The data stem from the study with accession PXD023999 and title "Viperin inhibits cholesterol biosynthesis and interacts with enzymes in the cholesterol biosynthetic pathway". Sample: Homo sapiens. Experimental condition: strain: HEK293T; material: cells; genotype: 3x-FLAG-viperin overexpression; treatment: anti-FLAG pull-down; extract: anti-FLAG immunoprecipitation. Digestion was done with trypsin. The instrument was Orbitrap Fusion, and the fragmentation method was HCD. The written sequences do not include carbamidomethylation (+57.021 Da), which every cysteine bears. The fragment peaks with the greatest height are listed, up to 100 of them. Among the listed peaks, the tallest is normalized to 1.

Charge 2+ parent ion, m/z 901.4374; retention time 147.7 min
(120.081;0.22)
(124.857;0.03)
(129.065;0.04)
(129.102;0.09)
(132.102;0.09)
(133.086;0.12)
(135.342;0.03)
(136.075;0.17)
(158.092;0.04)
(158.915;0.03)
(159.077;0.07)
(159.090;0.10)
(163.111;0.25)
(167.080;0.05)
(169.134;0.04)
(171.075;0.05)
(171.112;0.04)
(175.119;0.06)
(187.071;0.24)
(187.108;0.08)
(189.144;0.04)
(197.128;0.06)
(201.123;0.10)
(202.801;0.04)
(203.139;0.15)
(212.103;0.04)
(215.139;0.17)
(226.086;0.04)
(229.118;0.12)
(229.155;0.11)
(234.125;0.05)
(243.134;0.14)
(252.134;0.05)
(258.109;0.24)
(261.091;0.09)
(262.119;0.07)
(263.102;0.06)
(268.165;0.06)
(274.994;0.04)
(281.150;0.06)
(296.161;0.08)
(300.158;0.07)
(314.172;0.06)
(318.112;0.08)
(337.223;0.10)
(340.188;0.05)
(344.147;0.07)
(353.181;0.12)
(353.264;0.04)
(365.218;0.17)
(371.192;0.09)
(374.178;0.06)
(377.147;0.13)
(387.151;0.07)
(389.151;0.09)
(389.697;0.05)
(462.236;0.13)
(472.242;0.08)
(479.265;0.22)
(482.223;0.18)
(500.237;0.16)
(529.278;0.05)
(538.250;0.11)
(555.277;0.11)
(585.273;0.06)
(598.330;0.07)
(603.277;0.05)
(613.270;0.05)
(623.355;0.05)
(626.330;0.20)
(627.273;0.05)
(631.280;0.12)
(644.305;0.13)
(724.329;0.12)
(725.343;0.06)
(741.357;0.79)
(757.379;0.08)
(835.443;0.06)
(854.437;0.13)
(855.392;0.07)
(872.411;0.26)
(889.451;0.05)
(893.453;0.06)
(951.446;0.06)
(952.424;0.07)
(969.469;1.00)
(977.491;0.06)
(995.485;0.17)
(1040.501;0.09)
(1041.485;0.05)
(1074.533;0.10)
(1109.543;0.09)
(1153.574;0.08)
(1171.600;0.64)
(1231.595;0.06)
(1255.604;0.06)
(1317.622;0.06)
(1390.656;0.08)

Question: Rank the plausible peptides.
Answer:
#1 ELAGEMPPGLNFDLDAL (confident)

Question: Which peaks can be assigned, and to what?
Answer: y1 at 132.10; y2 at 203.14; y9 at 977.49; y10 at 1074.53; y11 at 1171.60; b2 at 243.13; b3 at 314.17; b4 at 371.19; b5 at 500.24; b6 at 631.28; b10 at 995.49; y3-18 at 300.16; y11-18 at 1153.57; b3-18 at 296.16; b4-18 at 353.18; b5-18 at 482.22; b6-18 at 613.27; a2 at 215.14; a5 at 472.24; a6 at 603.28; internal-PPG at 252.13; internal-AGE at 258.11; internal-PGL at 268.17; internal-GEM at 318.11; internal-DLD at 344.15; internal-PPGL at 365.22; internal-NFD at 377.15; internal-AGEM at 389.15; internal-PGLNF at 529.28; internal-PPGLNF at 626.33; internal-PGLNFD at 644.31; F immonium at 120.08